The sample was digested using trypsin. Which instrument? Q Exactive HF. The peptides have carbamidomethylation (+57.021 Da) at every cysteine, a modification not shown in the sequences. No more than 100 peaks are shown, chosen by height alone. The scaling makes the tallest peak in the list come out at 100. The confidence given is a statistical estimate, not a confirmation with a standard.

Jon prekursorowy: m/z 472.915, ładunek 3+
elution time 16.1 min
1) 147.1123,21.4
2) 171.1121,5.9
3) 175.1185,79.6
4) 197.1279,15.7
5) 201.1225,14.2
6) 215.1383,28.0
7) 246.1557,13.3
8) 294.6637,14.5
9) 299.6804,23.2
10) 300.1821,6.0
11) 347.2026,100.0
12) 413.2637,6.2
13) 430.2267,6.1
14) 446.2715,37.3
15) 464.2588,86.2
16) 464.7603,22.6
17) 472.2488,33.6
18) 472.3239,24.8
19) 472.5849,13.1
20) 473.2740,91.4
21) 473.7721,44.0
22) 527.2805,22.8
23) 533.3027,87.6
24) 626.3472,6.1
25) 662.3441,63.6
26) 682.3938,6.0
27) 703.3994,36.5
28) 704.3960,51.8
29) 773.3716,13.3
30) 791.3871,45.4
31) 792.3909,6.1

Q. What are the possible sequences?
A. ATKEPVEESVTAR
Reliability: 99%

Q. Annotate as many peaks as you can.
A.
175.1185	y1
197.1279	int PV
201.1225	int VT
246.1557	y2
347.2026	y3
430.2267	b4
446.2715	y4
527.2805	b5
533.3027	y5
626.3472	b6
662.3441	y6
773.3716	y7-H2O
791.3871	y7
792.3909	y7+i

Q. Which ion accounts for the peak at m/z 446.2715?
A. The ion at m/z 446.2715 is y4, corresponding to the last 4 residues (VTAR), charge 1+.

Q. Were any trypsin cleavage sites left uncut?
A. 1 (after K3).

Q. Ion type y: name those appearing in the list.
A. y1, y2, y3, y4, y5, y6 and y7.

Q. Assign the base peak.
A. The signal at m/z 347.2026 is annotated y3: the last 3 residues (TAR), charge 1+.